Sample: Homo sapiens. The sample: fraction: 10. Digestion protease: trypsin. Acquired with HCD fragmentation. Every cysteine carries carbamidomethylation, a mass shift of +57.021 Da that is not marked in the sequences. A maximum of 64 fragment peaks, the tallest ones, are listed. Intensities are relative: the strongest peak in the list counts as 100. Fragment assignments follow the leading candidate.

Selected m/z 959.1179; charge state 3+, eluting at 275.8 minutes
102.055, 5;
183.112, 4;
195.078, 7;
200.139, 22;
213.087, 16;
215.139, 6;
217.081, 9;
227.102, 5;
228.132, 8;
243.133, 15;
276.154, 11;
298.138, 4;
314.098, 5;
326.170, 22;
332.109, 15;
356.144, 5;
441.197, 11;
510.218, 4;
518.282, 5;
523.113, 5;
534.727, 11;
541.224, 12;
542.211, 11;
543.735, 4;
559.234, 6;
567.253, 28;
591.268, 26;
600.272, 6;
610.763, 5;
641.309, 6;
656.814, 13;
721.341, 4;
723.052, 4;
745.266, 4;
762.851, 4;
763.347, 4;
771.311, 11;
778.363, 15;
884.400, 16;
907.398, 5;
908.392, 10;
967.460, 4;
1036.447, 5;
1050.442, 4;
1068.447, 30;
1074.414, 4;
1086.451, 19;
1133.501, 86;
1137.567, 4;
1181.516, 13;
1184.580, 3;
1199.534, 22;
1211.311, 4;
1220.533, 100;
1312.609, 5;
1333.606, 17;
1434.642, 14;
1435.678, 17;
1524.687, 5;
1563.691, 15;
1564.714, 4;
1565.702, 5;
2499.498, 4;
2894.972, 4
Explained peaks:
y2	276.15
y4	518.28
y6	778.36
y7	907.40
y8	1036.45
y9	1133.50
y9^2	567.25
y10	1220.53
y10^2	610.76
y11	1333.61
y12	1434.64
y13	1563.69
b2	228.13
b5	559.23
b7	771.31
b8	884.40
b10	1086.45
b11	1199.53
b12	1312.61
y8-NH3^2	510.22
b3-NH3	298.14
b5-H2O	541.22
b5-NH3	542.21
b10-H2O	1068.45
b11-H2O	1181.52
b14-H2O	1524.69
a2	200.14
DP internal	213.09
TL internal	215.14
SE internal	217.08
PE internal	227.10
LE internal	243.13
SED-H2O internal	314.10
PDI internal	326.17
SED internal	332.11
PEE internal	356.14
DPDI internal	441.20
PDIDSL internal	641.31
PEEMEE internal	745.27
E immonium	102.06
Best hit: QVSEDPDIDSLLETLSPEEMEELEK (0.99)
Mods: none
Elemental formula: C121H195N27O51S
Calculated mass: 2874.3216 Da
Error: +3.6 ppm
Matched intensity: 80%
From protein: Leiomodin-1 (LMOD1, P29536)
Species: Homo sapiens
Measured neutral mass: 2874.332 Da